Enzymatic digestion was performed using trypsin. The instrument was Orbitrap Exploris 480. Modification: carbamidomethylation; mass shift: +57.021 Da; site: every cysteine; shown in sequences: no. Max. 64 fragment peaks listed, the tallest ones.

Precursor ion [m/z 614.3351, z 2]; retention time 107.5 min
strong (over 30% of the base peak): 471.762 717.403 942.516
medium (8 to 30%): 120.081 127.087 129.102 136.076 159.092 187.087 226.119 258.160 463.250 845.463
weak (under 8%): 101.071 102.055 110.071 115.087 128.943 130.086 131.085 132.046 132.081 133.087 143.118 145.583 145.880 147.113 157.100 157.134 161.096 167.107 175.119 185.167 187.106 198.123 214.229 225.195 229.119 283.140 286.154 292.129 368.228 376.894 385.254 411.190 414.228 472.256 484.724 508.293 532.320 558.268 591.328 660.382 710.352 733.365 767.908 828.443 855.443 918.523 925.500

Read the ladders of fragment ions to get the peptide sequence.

Precursor: m/z 614.3351; charge: 2+; neutral mass: 1226.656 Da.

The y series goes from the C-terminus, and its starting value is water plus a proton (19.018):
y1 175.119: +156.101 = R
y3 385.254: +210.135 = perhaps L/I + P (order unknown)
y4 532.320: +147.066 = F
y5 660.382: +128.062 = Q
y6 717.403: +57.021 = G
y7 845.463: +128.060 = Q
y8 942.516: +97.053 = P
Remainder from the last y ion to MH+: 285.15 = perhaps E + R, or V + W (order unknown)

The steps fix [gap 285.15]PQGQF[gap 210.135]R, where a mass stands for residues that they leave open.

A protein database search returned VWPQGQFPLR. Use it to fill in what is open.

Gap 285.15 -> VW (285.148)
Gap 210.135 -> PL (210.137)
The whole peptide comes to 1226.656 Da, against 1226.656 measured.

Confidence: 99%
Fragment assignments: {"imm. Q": 101.071, "imm. F": 120.081, "imm. W": 159.092, "y_1": 175.119, "internal-PQ-CO": 198.123, "internal-PQ": 226.119, "a_2": 258.160, "internal-PQG": 283.140, "b_2": 286.154, "y_3-NH3": 368.228, "y_3": 385.254, "y_8-NH3++": 463.250, "y_8++": 471.762, "y_4": 532.320, "internal-PQGQF": 558.268, "y_5": 660.382, "y_6": 717.403, "y_7-NH3": 828.443, "y_7": 845.463, "y_8-NH3": 925.500, "y_8": 942.516}